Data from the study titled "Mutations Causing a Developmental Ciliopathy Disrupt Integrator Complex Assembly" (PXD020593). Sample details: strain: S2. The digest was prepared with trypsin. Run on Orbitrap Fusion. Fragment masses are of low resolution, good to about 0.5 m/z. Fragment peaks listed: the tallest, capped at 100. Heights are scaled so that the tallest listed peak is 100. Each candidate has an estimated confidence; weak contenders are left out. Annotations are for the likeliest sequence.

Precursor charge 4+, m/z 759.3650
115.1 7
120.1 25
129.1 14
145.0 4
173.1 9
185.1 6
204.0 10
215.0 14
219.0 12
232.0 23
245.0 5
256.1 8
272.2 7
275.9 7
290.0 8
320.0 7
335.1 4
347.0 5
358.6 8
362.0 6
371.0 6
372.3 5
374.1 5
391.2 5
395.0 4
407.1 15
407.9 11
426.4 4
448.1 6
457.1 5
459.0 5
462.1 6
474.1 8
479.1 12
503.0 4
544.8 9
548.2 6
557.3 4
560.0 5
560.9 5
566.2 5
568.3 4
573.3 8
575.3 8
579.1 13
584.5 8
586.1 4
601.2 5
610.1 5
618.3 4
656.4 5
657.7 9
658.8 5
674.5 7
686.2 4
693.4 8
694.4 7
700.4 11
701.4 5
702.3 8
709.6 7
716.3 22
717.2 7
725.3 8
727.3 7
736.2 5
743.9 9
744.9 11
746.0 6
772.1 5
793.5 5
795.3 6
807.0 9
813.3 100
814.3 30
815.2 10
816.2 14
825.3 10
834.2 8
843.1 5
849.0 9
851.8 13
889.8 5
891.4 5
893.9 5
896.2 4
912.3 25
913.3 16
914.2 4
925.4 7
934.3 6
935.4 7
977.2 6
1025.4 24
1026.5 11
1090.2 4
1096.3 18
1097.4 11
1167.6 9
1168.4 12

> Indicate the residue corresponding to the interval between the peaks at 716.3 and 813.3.
Taking the difference yields 97.0, in agreement with proline (P), residue mass 97.1.

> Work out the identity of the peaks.
120.1 Imm-F | 204.0 a2 | 232.0 b2 | 290.0 y5(2+) | 335.1 y3 | 347.0 b3 | 358.6 y6(2+) | 407.1 y7(2+) | 579.1 y5 | 584.5 y11(2+) | 657.7 y12(2+) | 693.4 y13(2+) | 716.3 y6 | 717.2 y6 13C | 725.3 b12(2+) | 743.9 y14(2+) | 793.5 y15(2+) | 795.3 y7-18 | 813.3 y7 | 814.3 y7 13C | 816.2 b14-18(2+) | 825.3 b14(2+) | 849.0 b7 | 851.8 b15-18(2+) | 912.3 y8 | 913.3 y8 13C | 934.3 b16(2+) | 977.2 b8 | 1025.4 y9 | 1026.5 y9 13C | 1090.2 b9 | 1096.3 y10 | 1097.4 y10 13C | 1167.6 y11

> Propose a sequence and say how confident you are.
{"AC(cam)DEDEEKLEETVTAFAALVPHMLSTK": "almost certain, 99%"}

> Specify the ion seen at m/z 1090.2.
m/z 1090.2 represents b9, namely the first 9 residues (ACDEDEEKL), charge 1+.